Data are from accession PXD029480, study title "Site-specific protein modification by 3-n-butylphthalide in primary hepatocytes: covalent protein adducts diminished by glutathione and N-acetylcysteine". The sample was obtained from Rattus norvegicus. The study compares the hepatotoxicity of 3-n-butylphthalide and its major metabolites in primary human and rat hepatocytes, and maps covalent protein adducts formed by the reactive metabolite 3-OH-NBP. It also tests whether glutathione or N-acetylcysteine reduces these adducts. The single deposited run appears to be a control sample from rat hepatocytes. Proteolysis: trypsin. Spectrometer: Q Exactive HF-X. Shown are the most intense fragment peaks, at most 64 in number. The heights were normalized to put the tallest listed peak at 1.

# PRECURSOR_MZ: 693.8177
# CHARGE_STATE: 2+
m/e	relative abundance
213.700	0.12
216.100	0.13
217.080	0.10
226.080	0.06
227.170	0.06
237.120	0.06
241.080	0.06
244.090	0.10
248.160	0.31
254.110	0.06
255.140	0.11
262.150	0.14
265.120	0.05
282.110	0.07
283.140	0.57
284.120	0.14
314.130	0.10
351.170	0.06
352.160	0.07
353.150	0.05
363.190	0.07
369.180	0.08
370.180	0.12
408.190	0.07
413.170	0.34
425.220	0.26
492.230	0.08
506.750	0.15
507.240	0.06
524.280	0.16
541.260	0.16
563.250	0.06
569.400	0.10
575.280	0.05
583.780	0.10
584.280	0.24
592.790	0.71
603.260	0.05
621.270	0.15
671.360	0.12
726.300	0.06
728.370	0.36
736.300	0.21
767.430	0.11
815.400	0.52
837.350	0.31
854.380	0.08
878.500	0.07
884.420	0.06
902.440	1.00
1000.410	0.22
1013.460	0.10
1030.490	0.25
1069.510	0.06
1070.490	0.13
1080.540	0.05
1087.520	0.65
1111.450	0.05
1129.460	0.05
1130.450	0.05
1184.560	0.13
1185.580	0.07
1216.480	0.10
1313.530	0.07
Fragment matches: 262.150 y2, 425.220 y3, 524.280 y4, 671.360 y5, 728.370 y6, 815.400 y7, 902.440 y8, 1030.490 y9, 1087.520 y10, 1184.560 y11, 592.790 y11^2, 408.190 y3-NH3, 884.420 y8-H2O, 1013.460 y9-NH3, 506.750 y9-H2O^2, 507.240 y9-NH3^2, 1069.510 y10-H2O, 1070.490 y10-NH3, 583.780 y11-H2O^2, 584.280 y11-NH3^2, 282.110 b3-H2O, 283.140 internal-PGQ
Proposed sequence: DSPGQSSGFVYSR
Match probability: 0.99
Runners-up: n/a
Chemical formula: C59H87N17O22 | Cleavages seen: 10 of 12 | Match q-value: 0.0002 | Taxon: Rattus norvegicus | Cleavage: one end was not made by the enzyme | Residues the ladder does not order: D1-S2, S12-R13